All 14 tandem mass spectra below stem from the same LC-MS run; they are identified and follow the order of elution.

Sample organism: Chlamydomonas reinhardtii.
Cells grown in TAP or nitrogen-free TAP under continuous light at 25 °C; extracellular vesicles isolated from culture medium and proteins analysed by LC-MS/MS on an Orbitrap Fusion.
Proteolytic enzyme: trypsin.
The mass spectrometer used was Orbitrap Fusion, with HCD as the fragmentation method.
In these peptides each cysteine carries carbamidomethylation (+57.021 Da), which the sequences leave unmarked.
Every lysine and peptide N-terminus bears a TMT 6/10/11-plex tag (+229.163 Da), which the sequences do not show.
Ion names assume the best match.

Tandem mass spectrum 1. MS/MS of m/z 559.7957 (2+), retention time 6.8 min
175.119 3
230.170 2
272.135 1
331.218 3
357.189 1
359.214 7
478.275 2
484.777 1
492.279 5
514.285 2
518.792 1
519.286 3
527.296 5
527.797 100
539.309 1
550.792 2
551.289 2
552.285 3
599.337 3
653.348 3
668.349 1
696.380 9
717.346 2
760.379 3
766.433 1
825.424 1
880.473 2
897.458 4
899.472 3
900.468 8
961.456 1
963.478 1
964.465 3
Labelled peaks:
y1	175.119
cleaved tag	230.170
y2-NH3	272.135
a1	331.218
b1	359.214
prec-CH4SO²⁺	527.797
prec-H2O²⁺	550.792
prec-NH3²⁺	551.289
b4-CH4SO	653.348
y6-CH4SO	696.380
b4	717.346
y6	760.379
b5-CH4SO	766.433
b6-CH4SO	880.473
Putative peptide: EPM(ox)NINR - 90%
Calculated monoisotopic mass: 1117.5753 Da
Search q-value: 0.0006

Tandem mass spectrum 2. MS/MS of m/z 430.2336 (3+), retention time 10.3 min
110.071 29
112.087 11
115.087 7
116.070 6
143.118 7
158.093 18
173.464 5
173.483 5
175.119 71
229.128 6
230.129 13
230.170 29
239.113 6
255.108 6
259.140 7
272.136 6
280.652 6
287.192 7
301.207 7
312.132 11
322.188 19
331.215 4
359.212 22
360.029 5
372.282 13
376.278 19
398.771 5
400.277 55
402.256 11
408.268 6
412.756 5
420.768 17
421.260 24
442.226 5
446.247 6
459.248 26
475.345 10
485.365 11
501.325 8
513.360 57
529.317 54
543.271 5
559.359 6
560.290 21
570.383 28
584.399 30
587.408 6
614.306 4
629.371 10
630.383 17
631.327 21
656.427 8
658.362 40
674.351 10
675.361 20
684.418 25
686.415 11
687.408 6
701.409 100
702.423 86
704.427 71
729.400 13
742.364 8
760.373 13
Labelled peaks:
H immonium	110.071
R-NH3 immonium	112.087
y1-NH3	158.093
y1	175.119
y3²⁺	230.129
cleaved tag	230.170
y4-NH3²⁺	272.136
y4²⁺	280.652
y2	322.188
a1	331.215
b1	359.212
a2	402.256
y3-NH3	442.226
y3	459.248
a3	501.325
b3	529.317
y4-NH3	543.271
y4	560.290
y5-NH3	614.306
y5	631.327
b4	658.362
a5	701.409
b5	729.400
y6-H2O	742.364
y6	760.373
Putative peptide: EAVEATHFR - 99%
Calculated monoisotopic mass: 1287.6774 Da
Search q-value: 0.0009

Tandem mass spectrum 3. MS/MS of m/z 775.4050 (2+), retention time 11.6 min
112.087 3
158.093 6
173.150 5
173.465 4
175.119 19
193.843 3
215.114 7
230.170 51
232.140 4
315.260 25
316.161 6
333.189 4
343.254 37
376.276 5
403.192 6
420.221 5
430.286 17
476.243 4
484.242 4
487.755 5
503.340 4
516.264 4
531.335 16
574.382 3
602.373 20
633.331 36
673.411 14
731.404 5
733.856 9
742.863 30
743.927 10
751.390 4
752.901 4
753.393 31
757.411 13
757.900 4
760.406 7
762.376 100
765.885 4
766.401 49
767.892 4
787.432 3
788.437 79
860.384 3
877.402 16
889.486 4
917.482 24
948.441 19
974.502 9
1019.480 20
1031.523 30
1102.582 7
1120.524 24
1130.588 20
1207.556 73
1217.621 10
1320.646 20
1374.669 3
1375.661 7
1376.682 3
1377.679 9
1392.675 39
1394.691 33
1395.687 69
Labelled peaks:
R-NH3 immonium	112.087
y1-NH3	158.093
y1	175.119
y2-NH3	215.114
cleaved tag	230.170
y2	232.140
a1	315.260
y3-NH3	316.161
y3	333.189
b1	343.254
y4-NH3	403.192
y4	420.221
b2	430.286
a3	503.340
b3	531.335
b4	602.373
y7	633.331
b5	673.411
y8	762.376
prec-H2O²⁺	766.401
b6	788.437
y9-NH3	860.384
y9	877.402
a7	889.486
b7	917.482
y10	948.441
b8	974.502
y11	1019.480
b9	1031.523
y12	1120.524
b10	1130.588
y13	1207.556
b11	1217.621
Putative peptide: LSTAADEGGVSTGR - 99%
Calculated monoisotopic mass: 1548.7947 Da
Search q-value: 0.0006

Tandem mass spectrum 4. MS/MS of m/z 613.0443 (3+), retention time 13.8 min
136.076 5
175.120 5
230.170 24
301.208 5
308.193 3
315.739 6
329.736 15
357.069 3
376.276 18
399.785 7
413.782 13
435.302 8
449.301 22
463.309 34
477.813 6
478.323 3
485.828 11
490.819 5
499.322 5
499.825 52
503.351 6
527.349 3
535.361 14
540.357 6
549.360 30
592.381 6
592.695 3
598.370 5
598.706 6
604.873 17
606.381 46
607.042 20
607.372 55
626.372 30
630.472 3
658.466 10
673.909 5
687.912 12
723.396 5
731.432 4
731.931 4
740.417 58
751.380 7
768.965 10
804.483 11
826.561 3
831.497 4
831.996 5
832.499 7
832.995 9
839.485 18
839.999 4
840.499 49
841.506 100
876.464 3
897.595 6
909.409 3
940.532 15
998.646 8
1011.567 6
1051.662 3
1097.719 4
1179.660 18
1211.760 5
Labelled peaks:
Y immonium	136.076
cleaved tag	230.170
b1	301.208
b2²⁺	329.736
y1	376.276
b4²⁺	413.782
b5²⁺	449.301
y2	463.309
b6-H2O²⁺	490.819
b6²⁺	499.825
b7-H2O²⁺	540.357
b7²⁺	549.360
b8²⁺	606.381
prec-H2O³⁺	607.042
prec-NH3³⁺	607.372
y3	626.372
a2	630.472
b2	658.466
b9²⁺	687.912
y4-NH3	723.396
b10²⁺	731.432
b10²⁺ M+1	731.931
y4	740.417
y10²⁺	768.965
b4	826.561
y5	839.485
b5	897.595
y6	940.532
b6	998.646
y7	1011.567
b7	1097.719
y9	1179.660
b8	1211.760
Putative peptide: AKPAATVNYSK - 99%
Calculated monoisotopic mass: 1836.1078 Da
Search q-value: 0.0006

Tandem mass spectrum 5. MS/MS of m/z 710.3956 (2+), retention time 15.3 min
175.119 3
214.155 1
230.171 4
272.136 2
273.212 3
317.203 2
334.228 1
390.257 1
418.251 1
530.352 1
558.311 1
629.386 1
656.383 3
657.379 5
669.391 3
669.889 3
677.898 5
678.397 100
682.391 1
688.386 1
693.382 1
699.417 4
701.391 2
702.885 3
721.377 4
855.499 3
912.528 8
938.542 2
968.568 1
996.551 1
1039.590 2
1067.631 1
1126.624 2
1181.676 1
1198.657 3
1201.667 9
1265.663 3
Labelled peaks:
y1	175.119
cleaved tag	230.171
y2-NH3	272.136
b1	317.203
a2	390.257
b2	418.251
b4-CH4SO	558.311
b5-CH4SO	657.379
prec-CH4SO²⁺	678.397
y6-NH3	682.391
a5	693.382
y6	699.417
prec-H2O²⁺	701.391
b5	721.377
y8	855.499
y9-CH4SO	938.542
b8-CH4SO	968.568
y10-CH4SO	1039.590
b9-CH4SO	1067.631
b10-CH4SO	1181.676
Putative peptide: STM(ox)GVPTLVNR - 90%
Calculated monoisotopic mass: 1418.7754 Da
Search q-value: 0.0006

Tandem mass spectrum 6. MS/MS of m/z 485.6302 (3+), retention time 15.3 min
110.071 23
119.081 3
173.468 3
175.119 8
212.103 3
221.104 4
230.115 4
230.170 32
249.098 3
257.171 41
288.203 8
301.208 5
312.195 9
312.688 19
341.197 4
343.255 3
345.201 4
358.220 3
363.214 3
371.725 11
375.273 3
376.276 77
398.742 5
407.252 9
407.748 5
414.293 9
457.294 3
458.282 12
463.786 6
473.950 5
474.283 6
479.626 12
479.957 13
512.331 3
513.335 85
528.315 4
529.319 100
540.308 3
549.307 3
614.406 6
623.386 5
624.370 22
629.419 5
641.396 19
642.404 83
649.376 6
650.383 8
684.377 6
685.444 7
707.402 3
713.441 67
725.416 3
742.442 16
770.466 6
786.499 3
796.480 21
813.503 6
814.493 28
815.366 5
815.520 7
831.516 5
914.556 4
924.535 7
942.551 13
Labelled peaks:
H immonium	110.071
internal-TQ-H2O	212.103
internal-TQ	230.115
cleaved tag	230.170
y2²⁺	257.171
b1	301.208
y3-NH3²⁺	312.688
y4-NH3²⁺	363.214
y4²⁺	371.725
y1	376.276
b2	414.293
y6²⁺	463.786
prec-H2O³⁺	479.626
prec-NH3³⁺	479.957
y2	513.335
b3	529.319
b8²⁺	540.308
a4	614.406
y3-H2O	623.386
y3-NH3	624.370
y3	641.396
b4	642.404
a5	685.444
b5	713.441
y4-NH3	725.416
y4	742.442
a6	786.499
b6-H2O	796.480
b6	814.493
a7	914.556
b7-H2O	924.535
b7	942.551
Putative peptide: ALDLATQHK - 99%
Calculated monoisotopic mass: 1453.8659 Da
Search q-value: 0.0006

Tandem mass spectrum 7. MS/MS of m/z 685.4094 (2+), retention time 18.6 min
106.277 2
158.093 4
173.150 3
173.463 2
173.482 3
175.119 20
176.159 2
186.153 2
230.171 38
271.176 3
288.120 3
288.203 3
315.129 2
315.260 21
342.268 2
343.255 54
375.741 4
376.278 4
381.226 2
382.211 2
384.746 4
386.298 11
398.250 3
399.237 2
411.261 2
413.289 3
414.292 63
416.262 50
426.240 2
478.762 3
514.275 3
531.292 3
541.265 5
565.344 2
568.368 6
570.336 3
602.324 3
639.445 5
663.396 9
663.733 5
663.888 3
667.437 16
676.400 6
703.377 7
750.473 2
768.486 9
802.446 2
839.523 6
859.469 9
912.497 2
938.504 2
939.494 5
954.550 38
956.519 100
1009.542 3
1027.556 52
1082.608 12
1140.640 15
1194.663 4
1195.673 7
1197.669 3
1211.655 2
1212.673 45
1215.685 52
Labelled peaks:
y1-NH3	158.093
y1	175.119
cleaved tag	230.171
y2-NH3	271.176
internal-TAD	288.120
y2	288.203
internal-ADQ	315.129
a1	315.260
b1	343.255
a2	386.298
y3-H2O	398.250
y3-NH3	399.237
b2	414.292
y3	416.262
y9²⁺	478.762
y10²⁺	514.275
y4	531.292
internal-PGVTAD	541.265
b4	568.368
y5	602.324
a5	639.445
b5	667.437
prec-H2O²⁺	676.400
y6	703.377
b6-H2O	750.473
b6	768.486
y7	802.446
b7	839.523
y8	859.469
y9-H2O	938.504
y9-NH3	939.494
b8	954.550
y9	956.519
y10-H2O	1009.542
y10	1027.556
b9	1082.608
Putative peptide: LAPGVTADQLR - 90%
Calculated monoisotopic mass: 1368.7928 Da
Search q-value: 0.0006

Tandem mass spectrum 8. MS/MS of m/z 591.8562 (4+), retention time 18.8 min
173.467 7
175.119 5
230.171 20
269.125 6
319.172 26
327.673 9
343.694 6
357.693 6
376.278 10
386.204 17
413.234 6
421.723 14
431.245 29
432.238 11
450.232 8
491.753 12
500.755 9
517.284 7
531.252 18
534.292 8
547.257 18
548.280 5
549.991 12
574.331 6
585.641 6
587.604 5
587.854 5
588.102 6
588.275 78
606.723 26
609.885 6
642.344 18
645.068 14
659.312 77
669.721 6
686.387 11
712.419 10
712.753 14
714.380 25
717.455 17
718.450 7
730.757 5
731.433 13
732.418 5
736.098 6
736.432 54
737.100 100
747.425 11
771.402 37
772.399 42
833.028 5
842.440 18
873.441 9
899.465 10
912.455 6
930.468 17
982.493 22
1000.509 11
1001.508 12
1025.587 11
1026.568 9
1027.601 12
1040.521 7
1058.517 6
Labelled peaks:
cleaved tag	230.171
y1	376.278
b5²⁺	517.284
b3	547.257
b9³⁺	549.991
prec-NH3⁴⁺	587.604
prec-NH3⁴⁺ M+1	587.854
prec-NH3⁴⁺ M+2	588.102
y10³⁺	606.723
y7²⁺	609.885
y11³⁺	645.068
y4	717.455
Putative peptide: SDDKELSGKPLMK - 90%
Calculated monoisotopic mass: 2363.3906 Da
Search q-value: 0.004
Looks chimeric with: GGSPWGAGTLAGPDGSR [z=3] - y1 175.119, y3 319.172, b3 431.245, y5 531.252, y6 588.275, y7 659.312, b5 714.380, b6 771.402, y8 772.399, b7 842.440, y9 873.441, b8 899.465, y10 930.468, b9 1000.509, y11 1001.508

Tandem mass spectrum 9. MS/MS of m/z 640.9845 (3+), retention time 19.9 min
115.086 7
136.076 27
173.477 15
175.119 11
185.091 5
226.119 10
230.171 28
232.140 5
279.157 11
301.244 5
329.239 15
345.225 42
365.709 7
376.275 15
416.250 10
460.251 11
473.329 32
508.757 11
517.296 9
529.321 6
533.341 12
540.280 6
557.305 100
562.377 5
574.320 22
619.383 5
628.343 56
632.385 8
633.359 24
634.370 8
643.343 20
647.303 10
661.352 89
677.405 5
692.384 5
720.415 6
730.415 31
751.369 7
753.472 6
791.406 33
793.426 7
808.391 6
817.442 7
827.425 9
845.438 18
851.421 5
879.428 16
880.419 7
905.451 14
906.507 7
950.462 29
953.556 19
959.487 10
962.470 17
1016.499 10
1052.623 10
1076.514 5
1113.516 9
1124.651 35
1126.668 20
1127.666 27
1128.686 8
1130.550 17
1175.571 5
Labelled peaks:
Y immonium	136.076
y1	175.119
internal-SP	185.091
cleaved tag	230.171
y2	232.140
y5²⁺	279.157
y3	345.225
b1	416.250
y4	460.251
b2	517.296
y5-NH3	540.280
y5	557.305
b3	574.320
y6	628.343
a4	633.359
b4-H2O	643.343
b4	661.352
y7	791.406
a6	817.442
b6-H2O	827.425
b6	845.438
y8	905.451
b7	959.487
y9	962.470
b8	1016.499
y10	1076.514
b9-NH3	1113.516
b9	1130.550
Putative peptide: WTGSPSNGNYAPDLGR - 99%
Calculated monoisotopic mass: 1919.9329 Da
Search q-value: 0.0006
Looks chimeric with: VAEYTLK [z=2] - y1 376.275, b3 529.321, b4 692.384, y4 753.472, b5 793.426, y6 953.556

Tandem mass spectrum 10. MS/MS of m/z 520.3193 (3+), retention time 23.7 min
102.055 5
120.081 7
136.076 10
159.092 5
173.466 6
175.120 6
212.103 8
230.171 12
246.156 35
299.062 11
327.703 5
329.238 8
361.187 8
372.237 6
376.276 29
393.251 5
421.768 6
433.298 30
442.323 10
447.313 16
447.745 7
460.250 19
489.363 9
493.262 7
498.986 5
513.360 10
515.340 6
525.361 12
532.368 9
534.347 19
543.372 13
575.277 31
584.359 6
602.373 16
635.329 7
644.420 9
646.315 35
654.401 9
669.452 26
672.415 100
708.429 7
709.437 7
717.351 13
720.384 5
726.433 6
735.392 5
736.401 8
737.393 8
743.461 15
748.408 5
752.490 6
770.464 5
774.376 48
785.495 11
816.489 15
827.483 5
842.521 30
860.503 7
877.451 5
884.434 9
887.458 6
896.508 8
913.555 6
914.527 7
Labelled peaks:
cleaved tag	230.171
y5²⁺	372.237
y1	376.276
y2	433.298
prec-CH4SO³⁺	498.986
b3	513.360
y3-NH3	515.340
y3	532.368
b5	669.452
y5-NH3	726.433
y5	743.461
b6-CH4SO	752.490
b6	816.489
b7	913.555
Putative peptide: IGLVGM(ox)PNVGK - 99%
Calculated monoisotopic mass: 1557.9318 Da
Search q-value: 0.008

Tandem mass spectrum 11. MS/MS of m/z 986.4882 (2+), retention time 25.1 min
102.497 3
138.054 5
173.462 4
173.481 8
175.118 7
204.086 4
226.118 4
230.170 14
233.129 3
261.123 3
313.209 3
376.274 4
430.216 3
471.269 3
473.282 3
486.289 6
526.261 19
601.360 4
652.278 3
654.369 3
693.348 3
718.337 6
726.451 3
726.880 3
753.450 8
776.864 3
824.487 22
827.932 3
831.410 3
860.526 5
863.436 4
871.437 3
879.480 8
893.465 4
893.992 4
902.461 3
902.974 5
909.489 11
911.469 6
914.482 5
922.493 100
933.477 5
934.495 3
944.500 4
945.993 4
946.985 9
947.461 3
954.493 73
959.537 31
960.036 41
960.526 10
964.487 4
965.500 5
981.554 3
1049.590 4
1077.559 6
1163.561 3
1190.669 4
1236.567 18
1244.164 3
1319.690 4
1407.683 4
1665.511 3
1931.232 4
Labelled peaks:
y1	175.118
cleaved tag	230.170
y4	473.282
b5-CH4SO	831.410
y7	863.436
b6-CH4SO	944.500
y8-NH3	947.461
prec-CH4SO²⁺	954.493
y8	964.487
y9	1077.559
y10	1190.669
y11	1319.690
Putative peptide: M(ox)M(ox)EEIITNFEAVQR - 90%
Calculated monoisotopic mass: 1970.9644 Da
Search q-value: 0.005

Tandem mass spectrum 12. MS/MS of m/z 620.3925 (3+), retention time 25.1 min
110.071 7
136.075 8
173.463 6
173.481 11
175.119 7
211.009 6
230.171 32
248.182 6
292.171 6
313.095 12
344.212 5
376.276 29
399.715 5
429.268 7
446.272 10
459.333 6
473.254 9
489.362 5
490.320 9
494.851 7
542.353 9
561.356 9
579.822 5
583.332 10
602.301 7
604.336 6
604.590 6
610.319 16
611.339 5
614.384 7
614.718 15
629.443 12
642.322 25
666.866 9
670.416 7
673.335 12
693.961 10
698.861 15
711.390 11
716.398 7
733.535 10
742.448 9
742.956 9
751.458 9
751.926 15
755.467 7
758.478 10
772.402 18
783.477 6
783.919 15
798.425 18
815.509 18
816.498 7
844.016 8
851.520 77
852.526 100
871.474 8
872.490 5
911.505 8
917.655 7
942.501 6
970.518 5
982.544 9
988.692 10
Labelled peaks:
cleaved tag	230.171
b1	344.212
y1	376.276
y4²⁺	459.333
b2	473.254
y5²⁺	494.851
b3	602.301
prec-H2O³⁺	614.384
prec-NH3³⁺	614.718
y8²⁺	629.443
b4	673.335
y9²⁺	693.961
y2	733.535
b10²⁺	742.448
b10²⁺ M+1	742.956
y10²⁺	758.478
b5	772.402
b6	871.474
y4	917.655
b7	942.501
y5	988.692
Putative peptide: NEEAVVAALKK - 99%
Calculated monoisotopic mass: 1858.1496 Da
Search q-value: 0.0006

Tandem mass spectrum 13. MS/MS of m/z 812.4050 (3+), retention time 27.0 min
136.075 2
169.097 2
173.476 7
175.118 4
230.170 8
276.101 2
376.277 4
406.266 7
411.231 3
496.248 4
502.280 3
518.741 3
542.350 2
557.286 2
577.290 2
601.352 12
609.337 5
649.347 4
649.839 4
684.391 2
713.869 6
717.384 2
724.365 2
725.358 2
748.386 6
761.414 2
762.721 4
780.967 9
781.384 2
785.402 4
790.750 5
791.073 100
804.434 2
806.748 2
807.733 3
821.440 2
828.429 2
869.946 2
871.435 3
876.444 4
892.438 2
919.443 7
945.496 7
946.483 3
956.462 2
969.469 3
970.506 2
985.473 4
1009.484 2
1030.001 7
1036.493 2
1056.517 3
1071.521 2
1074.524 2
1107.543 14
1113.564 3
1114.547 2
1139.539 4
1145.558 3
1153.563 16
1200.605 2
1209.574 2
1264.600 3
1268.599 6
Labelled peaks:
Y immonium	136.075
y1	175.118
cleaved tag	230.170
y4²⁺	411.231
y6²⁺	557.286
y8²⁺	649.347
y9²⁺	713.869
b4-CH4SO	717.384
b4	781.384
prec-CH4SO³⁺	791.073
y4-NH3	804.434
y4	821.440
b5-H2O	876.444
y12²⁺	892.438
b6-CH4SO	945.496
y13²⁺	956.462
b6	1009.484
y14²⁺	1030.001
y6	1113.564
b8	1209.574
Putative peptide: M(ox)FQELDEALYEECKR - 90%
Calculated monoisotopic mass: 2434.1914 Da
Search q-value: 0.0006

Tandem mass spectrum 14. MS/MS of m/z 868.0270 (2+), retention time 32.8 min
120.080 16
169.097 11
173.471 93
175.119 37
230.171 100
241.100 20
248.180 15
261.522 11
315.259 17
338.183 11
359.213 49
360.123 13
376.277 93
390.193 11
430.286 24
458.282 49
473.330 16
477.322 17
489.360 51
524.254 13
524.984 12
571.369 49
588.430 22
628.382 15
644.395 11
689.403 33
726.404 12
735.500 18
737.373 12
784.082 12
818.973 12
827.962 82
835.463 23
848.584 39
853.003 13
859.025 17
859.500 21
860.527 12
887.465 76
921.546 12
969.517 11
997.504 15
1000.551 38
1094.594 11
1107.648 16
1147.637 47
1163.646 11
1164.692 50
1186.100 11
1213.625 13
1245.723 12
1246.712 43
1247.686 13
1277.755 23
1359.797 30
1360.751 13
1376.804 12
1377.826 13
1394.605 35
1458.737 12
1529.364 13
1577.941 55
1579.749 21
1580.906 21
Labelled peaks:
F immonium	120.080
cleaved tag	230.171
b1	359.213
y1	376.277
a2	430.286
b2	458.282
y2	489.360
b3	571.369
y3	588.430
b4	628.382
y4	735.500
y5	848.584
prec-H2O²⁺	859.025
prec-NH3²⁺	859.500
b7	887.465
b8	1000.551
y8	1107.648
b9	1147.637
y9	1164.692
b10	1246.712
y10	1277.755
b11	1359.797
Putative peptide: EVLGSGDIFVIK - 99%
Calculated monoisotopic mass: 1734.0333 Da
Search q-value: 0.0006